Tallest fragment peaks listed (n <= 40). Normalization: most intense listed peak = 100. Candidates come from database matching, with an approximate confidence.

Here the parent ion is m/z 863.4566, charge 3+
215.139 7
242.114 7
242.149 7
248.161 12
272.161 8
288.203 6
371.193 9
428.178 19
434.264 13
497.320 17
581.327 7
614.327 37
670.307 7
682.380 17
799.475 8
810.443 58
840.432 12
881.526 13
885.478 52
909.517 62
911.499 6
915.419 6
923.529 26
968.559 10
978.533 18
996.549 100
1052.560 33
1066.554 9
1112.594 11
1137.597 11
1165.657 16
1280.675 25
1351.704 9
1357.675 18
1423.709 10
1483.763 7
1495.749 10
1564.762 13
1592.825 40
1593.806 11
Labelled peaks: y2 at 248.161 | y4 at 434.264 | y5 at 581.327 | y6 at 682.380 | y8 at 923.529 | y9 at 1052.560 | y10 at 1165.657 | y11 at 1280.675 | y12 at 1351.704 | y14 at 1495.749 | y15 at 1592.825 | y16++ at 840.432 | b5 at 614.327 | b7 at 810.443 | b8 at 909.517 | b9 at 996.549 | b14 at 1423.709 | b9-H2O at 978.533 | a8 at 881.526 | a9 at 968.559 | int(SPG) at 242.114 | int(QL) at 242.149 | int(QLE) at 371.193 | int(PGSAD) at 428.178
Possible sequences:
* RSQLEPVVSPGSADLELQTFSVTK - near certain, 99%
Elemental formula: C113H186N30O39
Error: -0.5 ppm
Explained intensity: 74%
Bond coverage: 14 of 23
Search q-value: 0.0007
Protein match: Anion exchange protein (slc4a1a, Q7ZZJ7)
Position in protein: 176-199
Organism: Danio rerio
Precursor neutral mass: 2587.348 Da

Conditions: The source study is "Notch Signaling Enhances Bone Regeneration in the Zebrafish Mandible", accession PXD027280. The sample is from Danio rerio. Homogenized mandible tissue protein (200 µg) digested by FASP with LysC and trypsin, C18 desalted; nanoUPLC 180 min reversed-phase gradient on Q Exactive HF, positive ESI, Top15 data-dependent HCD. Sample conditions: material: regenerating mandible tissue. Proteolysis: trypsin. The instrument in this experiment was Q Exactive HF. Charge deconvolution was applied to those fragments whose charge was readable.